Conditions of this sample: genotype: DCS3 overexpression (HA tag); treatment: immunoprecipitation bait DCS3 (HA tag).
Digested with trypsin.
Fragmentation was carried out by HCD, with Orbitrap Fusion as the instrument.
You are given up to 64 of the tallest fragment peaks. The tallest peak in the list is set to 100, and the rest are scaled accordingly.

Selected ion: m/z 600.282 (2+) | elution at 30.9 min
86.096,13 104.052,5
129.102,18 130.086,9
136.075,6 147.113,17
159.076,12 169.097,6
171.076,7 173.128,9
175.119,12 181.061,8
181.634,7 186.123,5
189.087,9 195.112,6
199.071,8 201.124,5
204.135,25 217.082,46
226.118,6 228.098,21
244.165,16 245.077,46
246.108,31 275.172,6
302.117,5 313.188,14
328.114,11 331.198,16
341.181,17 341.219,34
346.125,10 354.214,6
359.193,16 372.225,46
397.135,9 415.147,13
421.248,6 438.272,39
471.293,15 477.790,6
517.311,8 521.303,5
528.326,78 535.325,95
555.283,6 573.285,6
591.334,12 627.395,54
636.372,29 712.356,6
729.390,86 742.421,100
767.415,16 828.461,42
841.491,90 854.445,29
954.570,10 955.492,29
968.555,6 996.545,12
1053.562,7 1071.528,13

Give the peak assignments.
147.113  y1 +K
244.165  y2 +P
341.219  y3 +P
438.272  y4 +P
535.325  y5 +P
636.372  y6 +T
767.415  y7 +M
854.445  y8 +S
955.492  y9 +T
245.077  b2 +DE
346.125  b3 +T
129.102  y1-H2O
130.086  y1-NH3
421.248  y4-NH3
328.114  b3-H2O
415.147  b4-H2O
217.082  a2
104.052  immonium M

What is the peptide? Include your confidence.
#1 DETSMTPPPPK (prob. 99%)
Apparently also in the isolation window: RTGSIVDVPAGK [z=2] - y2 204.135, y3 275.172, y4 372.225, y5 471.293, b7 729.390, b8 828.461, b10 996.545